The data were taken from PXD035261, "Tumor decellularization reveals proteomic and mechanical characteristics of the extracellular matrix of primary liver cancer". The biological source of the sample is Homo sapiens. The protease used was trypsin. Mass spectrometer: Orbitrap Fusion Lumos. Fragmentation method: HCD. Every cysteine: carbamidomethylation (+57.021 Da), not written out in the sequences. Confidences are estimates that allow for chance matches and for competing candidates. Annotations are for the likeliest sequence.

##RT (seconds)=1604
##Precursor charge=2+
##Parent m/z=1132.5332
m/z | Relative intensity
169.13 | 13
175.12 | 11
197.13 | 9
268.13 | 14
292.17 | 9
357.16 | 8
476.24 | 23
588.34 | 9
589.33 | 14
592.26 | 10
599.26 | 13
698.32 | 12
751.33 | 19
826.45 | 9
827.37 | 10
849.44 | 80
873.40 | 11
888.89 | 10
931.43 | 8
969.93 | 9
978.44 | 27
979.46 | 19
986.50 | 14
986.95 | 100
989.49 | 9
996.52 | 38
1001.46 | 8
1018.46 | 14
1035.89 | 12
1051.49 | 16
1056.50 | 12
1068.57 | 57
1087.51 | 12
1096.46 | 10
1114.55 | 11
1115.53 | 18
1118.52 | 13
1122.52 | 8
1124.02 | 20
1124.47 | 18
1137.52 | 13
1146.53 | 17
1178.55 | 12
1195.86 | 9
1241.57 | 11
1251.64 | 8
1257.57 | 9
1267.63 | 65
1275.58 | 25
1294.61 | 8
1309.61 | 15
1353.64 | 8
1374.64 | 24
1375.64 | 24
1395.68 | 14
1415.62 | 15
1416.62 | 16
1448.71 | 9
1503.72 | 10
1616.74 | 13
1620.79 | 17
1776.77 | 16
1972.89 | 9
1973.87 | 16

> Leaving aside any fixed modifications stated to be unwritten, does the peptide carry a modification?
No, nothing to report.

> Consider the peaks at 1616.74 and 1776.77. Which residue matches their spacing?
The step is 160.03; cysteine (C) with carbamidomethylation has residue mass 160.03 and matches it.

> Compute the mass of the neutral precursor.
2263.052 Da, which is the difference m/z − 1.00728 multiplied by 2.

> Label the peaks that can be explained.
986.95 y16^2
849.44 y7
978.44 y16-NH3^2
1275.58 y10
1375.64 y11 isotope
1374.64 y11
476.24 y4
1124.02 p-NH3^2
1146.53 y9
1776.77 y14
1416.62 b11 isotope
1415.62 b11
589.33 y5
986.50 y8
599.26 int(PVCNQ)
1616.74 y13
169.13 int(PV-CO)
1118.52 b9
698.32 int(PVCNQV)
888.89 y14^2
292.17 b2
989.49 b8
1972.89 y16
1257.57 y10-H2O
197.13 int(PV)
357.16 int(PVC)

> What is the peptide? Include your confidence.
YKPVCNQVECHPYLNQSK
Certainty: high, 99%